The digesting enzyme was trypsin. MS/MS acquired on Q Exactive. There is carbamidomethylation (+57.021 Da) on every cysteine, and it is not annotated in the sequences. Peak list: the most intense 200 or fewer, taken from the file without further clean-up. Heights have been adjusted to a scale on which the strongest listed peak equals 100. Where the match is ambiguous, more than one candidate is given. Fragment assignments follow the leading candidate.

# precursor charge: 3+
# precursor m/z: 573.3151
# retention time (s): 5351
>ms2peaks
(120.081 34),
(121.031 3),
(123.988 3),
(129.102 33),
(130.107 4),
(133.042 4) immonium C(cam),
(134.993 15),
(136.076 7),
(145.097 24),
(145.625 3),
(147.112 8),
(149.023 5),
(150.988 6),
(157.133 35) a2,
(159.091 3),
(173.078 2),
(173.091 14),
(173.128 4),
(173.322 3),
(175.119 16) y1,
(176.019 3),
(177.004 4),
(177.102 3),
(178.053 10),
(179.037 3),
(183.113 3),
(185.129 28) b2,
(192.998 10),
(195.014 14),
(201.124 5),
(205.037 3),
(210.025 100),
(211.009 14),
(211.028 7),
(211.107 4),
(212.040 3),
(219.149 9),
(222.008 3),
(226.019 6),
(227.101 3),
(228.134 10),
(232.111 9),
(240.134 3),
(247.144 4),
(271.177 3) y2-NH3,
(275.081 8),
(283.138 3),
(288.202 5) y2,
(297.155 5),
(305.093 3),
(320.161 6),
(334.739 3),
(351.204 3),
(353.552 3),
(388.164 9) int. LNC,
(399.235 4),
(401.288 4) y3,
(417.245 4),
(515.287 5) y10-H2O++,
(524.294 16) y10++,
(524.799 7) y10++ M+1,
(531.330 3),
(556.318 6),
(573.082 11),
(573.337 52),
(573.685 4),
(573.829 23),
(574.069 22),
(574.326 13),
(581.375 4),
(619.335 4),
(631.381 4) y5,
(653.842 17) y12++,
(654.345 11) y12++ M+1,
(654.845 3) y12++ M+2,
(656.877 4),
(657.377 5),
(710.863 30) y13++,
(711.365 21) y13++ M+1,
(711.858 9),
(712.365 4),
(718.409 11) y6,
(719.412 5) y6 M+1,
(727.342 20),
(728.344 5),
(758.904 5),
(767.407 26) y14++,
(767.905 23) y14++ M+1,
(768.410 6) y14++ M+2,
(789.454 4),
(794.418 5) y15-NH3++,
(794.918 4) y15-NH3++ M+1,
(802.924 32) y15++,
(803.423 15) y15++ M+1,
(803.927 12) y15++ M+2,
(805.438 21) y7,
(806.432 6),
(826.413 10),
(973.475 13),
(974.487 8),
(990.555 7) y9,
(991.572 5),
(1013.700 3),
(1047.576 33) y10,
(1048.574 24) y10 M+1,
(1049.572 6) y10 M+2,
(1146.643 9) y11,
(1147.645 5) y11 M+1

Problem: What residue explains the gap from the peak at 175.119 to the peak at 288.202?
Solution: The observed gap, 113.083, agrees with the residue mass of leucine or isoleucine (L/I), 113.084.

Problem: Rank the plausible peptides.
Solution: LALNCVGGKSSTELLR
Chance of being right: 99%
Other contenders: -

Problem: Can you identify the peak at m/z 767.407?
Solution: m/z 767.407 is y14++: the last 14 residues (LNCVGGKSSTELLR), charge 2+.

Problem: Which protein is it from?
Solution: Enoyl-[acyl-carrier-protein] reductase, mitochondrial (MECR, Q9BV79, Homo sapiens), residues 259 to 274 (other genes whose proteins hold it: 1).

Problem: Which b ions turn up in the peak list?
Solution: b2.

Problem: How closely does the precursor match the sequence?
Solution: theoretical_mz=573.3137; error=+2.5 ppm.